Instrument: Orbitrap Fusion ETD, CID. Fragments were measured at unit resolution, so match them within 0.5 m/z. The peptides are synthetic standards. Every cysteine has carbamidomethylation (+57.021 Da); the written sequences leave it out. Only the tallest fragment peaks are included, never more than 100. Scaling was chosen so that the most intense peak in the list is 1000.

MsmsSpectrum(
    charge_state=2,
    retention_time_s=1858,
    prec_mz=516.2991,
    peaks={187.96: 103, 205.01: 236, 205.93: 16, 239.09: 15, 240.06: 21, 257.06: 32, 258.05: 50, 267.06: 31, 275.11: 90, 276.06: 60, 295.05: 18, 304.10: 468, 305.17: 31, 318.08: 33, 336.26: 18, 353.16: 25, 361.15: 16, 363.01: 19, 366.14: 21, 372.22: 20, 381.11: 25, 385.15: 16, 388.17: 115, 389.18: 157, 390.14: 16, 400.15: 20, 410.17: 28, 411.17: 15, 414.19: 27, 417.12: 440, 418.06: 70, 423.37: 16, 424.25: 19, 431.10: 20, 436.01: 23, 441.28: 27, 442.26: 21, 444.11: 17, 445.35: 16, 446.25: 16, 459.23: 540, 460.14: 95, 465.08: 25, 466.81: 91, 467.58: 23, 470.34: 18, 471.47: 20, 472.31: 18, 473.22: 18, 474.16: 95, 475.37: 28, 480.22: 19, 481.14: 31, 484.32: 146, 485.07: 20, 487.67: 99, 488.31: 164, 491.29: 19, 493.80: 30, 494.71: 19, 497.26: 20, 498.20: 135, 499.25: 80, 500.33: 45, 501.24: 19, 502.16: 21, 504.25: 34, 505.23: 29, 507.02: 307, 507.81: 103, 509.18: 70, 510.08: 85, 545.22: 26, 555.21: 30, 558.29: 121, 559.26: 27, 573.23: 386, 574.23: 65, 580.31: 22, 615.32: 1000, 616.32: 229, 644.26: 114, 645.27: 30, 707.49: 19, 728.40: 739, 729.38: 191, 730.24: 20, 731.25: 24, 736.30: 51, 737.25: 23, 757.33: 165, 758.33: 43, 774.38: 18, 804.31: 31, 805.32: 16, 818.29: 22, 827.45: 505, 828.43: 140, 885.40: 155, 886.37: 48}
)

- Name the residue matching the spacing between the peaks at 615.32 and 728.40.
  The separation is 113.08, consistent with leucine or isoleucine (L/I) at residue mass 113.08.

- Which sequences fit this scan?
  - GM[+15.9949]VLGVAIQK, 99%

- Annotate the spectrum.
  275.11 [y2] | 388.17 [y3] | 459.23 [y4] | 558.29 [y5] | 615.32 [y6] | 728.40 [y7] | 827.45 [y8] | 414.19 [y8++] | 487.67 [y9++] | 205.01 [b2] | 304.10 [b3] | 417.12 [b4] | 474.16 [b5] | 573.23 [b6] | 644.26 [b7] | 757.33 [b8] | 885.40 [b9] | 257.06 [y2-H2O] | 258.05 [y2-NH3] | 441.28 [y4-H2O] | 187.96 [b2-NH3] | 555.21 [b6-H2O] | 389.18 [a4] | 545.22 [a6] | 507.02 [prec-H2O++] | 418.06 [b4 M+1] | 460.14 [y4 M+1] | 559.26 [y5 M+1] | 574.23 [b6 M+1] | 616.32 [y6 M+1] | 645.27 [b7 M+1] | 729.38 [y7 M+1] | 758.33 [b8 M+1] | 828.43 [y8 M+1] | 886.37 [b9 M+1]